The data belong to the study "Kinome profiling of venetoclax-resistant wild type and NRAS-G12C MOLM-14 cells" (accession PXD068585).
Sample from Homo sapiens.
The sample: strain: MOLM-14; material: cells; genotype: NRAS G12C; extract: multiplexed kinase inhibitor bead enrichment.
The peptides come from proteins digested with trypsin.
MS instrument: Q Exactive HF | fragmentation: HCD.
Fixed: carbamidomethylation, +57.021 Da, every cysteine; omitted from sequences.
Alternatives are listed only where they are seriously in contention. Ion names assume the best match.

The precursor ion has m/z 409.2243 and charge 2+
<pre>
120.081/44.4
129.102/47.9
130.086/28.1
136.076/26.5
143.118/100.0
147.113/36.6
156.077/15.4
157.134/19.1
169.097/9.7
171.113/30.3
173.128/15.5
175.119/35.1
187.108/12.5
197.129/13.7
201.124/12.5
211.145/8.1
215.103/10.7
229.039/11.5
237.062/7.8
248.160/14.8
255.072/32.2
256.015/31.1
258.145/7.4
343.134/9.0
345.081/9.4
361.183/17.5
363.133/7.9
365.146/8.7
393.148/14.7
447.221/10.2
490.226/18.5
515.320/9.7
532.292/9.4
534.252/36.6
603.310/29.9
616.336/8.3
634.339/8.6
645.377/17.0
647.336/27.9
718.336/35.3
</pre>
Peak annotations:
y1-H2O: 129.102
y1-NH3: 130.086
a2: 143.118
y1: 147.113
b2: 171.113
y2-H2O: 258.145
y4: 447.221
y5: 534.252
y6: 647.336
Assignment: GLLSGNEK (confidence 0.98)
Mods: none | Chemical formula: C34H60N10O13 | Theoretical neutral mass: 816.4341 Da | Precursor error: -0.1 ppm | Matched intensity: 38% | Cleavages seen: 4 of 7